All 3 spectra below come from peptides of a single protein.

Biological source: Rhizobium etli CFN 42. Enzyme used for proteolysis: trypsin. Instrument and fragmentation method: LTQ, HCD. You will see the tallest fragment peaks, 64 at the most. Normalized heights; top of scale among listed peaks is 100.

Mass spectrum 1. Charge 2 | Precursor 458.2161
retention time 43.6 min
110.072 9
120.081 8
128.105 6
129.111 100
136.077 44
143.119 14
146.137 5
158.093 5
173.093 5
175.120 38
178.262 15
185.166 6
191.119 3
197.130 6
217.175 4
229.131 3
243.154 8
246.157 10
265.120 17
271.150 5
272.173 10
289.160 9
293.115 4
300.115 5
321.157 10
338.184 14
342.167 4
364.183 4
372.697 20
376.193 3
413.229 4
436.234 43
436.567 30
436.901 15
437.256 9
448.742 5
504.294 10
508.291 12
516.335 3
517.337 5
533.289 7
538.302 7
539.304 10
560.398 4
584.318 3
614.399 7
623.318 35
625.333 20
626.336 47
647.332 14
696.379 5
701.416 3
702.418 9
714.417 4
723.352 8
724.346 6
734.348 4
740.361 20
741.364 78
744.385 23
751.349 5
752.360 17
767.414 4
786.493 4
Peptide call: YEDAVYR
Chance of being right: 99%
Matched peaks: y1+ +R at 175.120, y2+ +Y at 338.184, y3+ +V at 437.256, y4+ +A at 508.291, y5+ +D at 623.318, y6+ +E at 752.360, b2+ +YE at 293.115, y1-NH3+ at 158.093, y2-NH3+ at 321.157, y6-H2O+ at 734.348, a2+ at 265.120, imm(Y) at 136.077

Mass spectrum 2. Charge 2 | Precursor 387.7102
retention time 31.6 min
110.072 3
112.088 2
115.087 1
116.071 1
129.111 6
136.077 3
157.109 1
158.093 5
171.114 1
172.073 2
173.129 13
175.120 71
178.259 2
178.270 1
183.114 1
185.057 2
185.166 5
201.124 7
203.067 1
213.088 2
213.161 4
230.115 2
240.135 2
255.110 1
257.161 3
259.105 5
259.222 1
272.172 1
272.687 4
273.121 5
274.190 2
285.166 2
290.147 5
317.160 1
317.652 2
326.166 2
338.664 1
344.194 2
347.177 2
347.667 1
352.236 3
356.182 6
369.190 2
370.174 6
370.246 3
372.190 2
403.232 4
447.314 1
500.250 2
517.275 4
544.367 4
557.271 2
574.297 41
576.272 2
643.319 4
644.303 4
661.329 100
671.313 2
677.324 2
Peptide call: ISGNIDR
Chance of being right: 99%
Matched peaks: y1+ +R at 175.120, y2+ +D at 290.147, y3+ +I at 403.232, y4+ +N at 517.275, y5+ +G at 574.297, y6+ +S at 661.329, b2+ +IS at 201.124, b4+ +GN at 372.190, y1-H2O+ at 157.109, y1-NH3+ at 158.093, y2-NH3+ at 273.121, y4-NH3+ at 500.250, y5-NH3+ at 557.271, y6-H2O+ at 643.319, y6-NH3+ at 644.303, b2-H2O+ at 183.114, b3-H2O+ at 240.135, a2+ at 173.129, a4+ at 344.194, internal GN at 172.073, internal SGN at 259.105, imm(R-NH3) at 112.088

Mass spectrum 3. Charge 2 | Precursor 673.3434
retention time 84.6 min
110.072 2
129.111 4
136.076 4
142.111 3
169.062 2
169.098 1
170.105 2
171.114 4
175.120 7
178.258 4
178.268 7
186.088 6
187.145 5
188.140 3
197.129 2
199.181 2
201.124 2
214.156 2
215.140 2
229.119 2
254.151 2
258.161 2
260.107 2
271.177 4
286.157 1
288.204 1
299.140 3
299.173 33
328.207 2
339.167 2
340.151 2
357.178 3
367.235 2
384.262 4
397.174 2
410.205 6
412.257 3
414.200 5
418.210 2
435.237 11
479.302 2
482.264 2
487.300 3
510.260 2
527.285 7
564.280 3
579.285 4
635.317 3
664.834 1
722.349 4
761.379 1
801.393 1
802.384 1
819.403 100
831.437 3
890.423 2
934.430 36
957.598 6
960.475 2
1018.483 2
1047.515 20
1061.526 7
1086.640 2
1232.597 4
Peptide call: LGQIDPSAEPYR
Chance of being right: 99%
Matched peaks: y1+ +R at 175.120, y3+ +PY at 435.237, y4+ +E at 564.280, y5+ +A at 635.317, y6+ +S at 722.349, y7+ +P at 819.403, y7++ at 410.205, y8+ +D at 934.430, y9+ +I at 1047.515, y11+ +GQ at 1232.597, b2+ +LG at 171.114, b3+ +Q at 299.173, b4+ +I at 412.257, b5+ +D at 527.285, y3-NH3+ at 418.210, y7-H2O+ at 801.393, y10-H2O++ at 579.285, b5-NH3+ at 510.260, a3+ at 271.177, a4+ at 384.262, precursor-NH3++ at 664.834, internal GQ at 186.088, internal ID-CO at 201.124, internal ID at 229.119, internal QID at 357.178, internal GQID at 414.200, imm(Y) at 136.076

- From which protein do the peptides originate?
  Hypothetical conserved protein (RHE_CH00450, Q2KD15).

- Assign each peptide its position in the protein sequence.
  YEDAVYR (145-151), ISGNIDR (285-291), LGQIDPSAEPYR (292-303).

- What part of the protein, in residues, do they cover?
  26/425 residues (6%).